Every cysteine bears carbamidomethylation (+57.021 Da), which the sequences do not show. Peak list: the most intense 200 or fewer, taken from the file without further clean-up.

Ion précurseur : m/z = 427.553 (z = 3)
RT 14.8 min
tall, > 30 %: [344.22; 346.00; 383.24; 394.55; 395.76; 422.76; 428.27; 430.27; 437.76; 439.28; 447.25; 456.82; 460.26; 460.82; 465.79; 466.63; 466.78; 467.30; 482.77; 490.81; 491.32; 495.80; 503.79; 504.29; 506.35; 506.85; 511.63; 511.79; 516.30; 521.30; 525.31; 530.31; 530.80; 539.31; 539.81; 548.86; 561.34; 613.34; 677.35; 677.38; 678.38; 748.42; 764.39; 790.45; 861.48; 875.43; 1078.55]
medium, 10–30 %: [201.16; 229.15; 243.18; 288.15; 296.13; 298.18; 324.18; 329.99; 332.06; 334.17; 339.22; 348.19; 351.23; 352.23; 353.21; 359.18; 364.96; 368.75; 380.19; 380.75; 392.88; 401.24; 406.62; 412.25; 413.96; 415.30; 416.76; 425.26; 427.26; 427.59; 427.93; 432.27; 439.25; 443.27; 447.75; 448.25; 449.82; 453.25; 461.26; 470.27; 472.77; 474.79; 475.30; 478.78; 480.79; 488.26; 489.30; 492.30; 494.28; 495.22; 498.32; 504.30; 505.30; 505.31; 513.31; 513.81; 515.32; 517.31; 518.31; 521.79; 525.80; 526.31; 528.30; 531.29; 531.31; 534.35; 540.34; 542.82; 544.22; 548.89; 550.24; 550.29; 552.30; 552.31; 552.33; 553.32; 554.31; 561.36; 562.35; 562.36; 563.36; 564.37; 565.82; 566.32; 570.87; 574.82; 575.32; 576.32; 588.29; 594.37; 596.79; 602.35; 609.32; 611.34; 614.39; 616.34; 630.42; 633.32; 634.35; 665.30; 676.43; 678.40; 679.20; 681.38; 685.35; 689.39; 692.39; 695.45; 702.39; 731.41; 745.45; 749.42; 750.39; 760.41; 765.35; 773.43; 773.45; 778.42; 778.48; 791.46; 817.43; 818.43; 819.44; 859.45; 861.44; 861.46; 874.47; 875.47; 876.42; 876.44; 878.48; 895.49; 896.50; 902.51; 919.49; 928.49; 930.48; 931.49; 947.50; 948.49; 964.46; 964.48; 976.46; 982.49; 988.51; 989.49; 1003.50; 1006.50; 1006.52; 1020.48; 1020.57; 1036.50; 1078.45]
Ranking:
1. KSKFADLSEAAN: high
PTMs: none | Chemical formula: C55H89N15O20 | Intensity explained: 8% | Bond coverage: 5 of 11 | Protein match: Vimentin (VIM, P08670) | Species: Homo sapiens | Order not shown by the fragments: K1-K3, F4-D6, L7-S8, A11-N12
Assigned peaks: 344.22 b3, 677.38 b6, 439.28 b8 2+, 1006.52 b9, 503.79 b9 2+, 539.31 b10 2+, 491.32 y5 or b4, 790.45 y8 or b7

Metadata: The sample originates from Homo sapiens. The protease used was chymotrypsin. Data were collected on timsTOF Pro 2. Low-resolution MS/MS; allow 0.5 m/z on fragment masses.